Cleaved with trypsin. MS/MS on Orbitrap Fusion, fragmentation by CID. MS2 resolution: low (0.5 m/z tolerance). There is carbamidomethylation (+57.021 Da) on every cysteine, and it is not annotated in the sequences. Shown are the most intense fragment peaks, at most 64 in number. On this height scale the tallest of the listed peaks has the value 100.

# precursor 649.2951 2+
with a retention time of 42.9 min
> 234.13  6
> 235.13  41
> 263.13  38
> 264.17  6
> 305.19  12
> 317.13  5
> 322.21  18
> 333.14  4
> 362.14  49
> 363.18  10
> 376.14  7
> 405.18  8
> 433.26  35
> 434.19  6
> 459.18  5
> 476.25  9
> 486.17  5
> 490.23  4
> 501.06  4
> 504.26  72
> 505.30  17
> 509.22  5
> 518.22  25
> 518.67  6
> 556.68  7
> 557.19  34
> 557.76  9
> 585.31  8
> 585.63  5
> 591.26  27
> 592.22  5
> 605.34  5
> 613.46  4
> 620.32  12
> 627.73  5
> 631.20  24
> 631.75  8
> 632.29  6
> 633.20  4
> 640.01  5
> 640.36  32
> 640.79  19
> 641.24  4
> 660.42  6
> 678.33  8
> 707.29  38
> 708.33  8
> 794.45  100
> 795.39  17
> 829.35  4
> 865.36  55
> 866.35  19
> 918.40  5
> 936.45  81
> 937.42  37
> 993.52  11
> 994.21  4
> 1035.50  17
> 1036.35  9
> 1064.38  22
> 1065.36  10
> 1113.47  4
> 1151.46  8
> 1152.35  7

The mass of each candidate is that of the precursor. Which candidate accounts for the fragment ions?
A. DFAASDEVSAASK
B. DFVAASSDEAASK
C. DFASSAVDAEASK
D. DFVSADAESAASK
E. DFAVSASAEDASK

B (DFVAASSDEAASK). Matched ions (b and y): 11 for A, 19 for B, 13 for C, 12 for D and 15 for E.

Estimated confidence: near certain, 99%
Explained peaks:
y2 234.13
y3 305.19
y4 376.14
y5 505.30
y6 620.32
y7 707.29
y8 794.45
y9 865.36
y10 936.45
y11 1035.50
y11^2 518.22
b2 263.13
b3 362.14
b4 433.26
b5 504.26
b6 591.26
b7 678.33
b10 993.52
b11 1064.38
b12 1151.46
y10-18 918.40
b5-18 486.17
b7-18 660.42
a2 235.13
a4 405.18
a5 476.25
prec-18^2 640.36
b3 isotope 363.18
b4 isotope 434.19
b6 isotope 592.22
y7 isotope 708.33
y8 isotope 795.39
y9 isotope 866.35
y10 isotope 937.42
y11 isotope 1036.35
b11 isotope 1065.36
b12 isotope 1152.35